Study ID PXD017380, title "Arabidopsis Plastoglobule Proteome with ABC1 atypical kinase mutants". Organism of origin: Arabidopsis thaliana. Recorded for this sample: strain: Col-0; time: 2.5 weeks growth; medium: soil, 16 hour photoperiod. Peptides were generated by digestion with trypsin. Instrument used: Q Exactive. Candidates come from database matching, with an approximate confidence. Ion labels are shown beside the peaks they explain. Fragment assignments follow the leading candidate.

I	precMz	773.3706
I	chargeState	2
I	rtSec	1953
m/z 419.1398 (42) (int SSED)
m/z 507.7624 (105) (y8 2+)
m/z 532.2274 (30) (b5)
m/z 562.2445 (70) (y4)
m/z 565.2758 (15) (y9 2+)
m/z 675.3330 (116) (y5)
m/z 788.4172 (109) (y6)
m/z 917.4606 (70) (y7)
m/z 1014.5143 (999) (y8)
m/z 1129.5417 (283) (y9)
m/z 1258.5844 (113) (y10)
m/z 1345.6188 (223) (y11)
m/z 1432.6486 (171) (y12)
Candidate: LSSEDPELLEEER
Posterior probability: 99%
Modified residues: none; Chemical formula: C64H104N16O28; Precursor error: +3.9 ppm; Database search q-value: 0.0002; Observed mass: 1544.727 Da; Stretches of unproven order: E10-R13